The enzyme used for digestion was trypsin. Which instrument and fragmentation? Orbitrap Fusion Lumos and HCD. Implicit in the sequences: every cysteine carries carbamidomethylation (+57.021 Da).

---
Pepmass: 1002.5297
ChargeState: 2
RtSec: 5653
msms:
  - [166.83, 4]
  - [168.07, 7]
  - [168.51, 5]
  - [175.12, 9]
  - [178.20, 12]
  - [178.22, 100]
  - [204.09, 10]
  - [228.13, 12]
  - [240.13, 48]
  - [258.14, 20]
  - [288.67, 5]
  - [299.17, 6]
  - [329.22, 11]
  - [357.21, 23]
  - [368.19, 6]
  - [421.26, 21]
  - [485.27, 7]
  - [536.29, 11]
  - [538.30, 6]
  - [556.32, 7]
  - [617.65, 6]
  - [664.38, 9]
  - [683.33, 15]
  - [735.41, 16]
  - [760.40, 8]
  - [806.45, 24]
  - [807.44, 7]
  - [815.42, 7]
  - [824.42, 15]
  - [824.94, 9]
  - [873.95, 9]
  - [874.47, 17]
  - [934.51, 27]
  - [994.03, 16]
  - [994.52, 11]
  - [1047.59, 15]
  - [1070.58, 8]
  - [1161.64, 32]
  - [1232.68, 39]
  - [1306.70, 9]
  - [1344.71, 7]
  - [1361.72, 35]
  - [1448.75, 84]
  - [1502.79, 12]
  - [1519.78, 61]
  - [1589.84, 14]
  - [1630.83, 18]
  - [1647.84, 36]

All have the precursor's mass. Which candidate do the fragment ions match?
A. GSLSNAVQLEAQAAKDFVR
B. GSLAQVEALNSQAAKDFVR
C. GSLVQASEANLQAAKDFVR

C, GSLVQASEANLQAAKDFVR.

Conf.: near certain
Peak identities: 175.12 = y1 | 421.26 = y3 | 536.29 = y4 | 664.38 = y5 | 735.41 = y6 | 806.45 = y7 | 934.51 = y8 | 1047.59 = y9 | 1161.64 = y10 | 1232.68 = y11 | 1361.72 = y12 | 1448.75 = y13 | 1519.78 = y14 | 760.40 = y14^2 | 1647.84 = y15 | 824.42 = y15^2 | 873.95 = y16^2 | 258.14 = b3 | 357.21 = b4 | 485.27 = b5 | 1344.71 = y12-NH3 | 1630.83 = y15-NH3 | 815.42 = y15-H2O^2 | 240.13 = b3-H2O | 538.30 = b6-H2O | 329.22 = a4 | 994.03 = parent-NH3^2 | 228.13 = internal VQ | 299.17 = internal VQA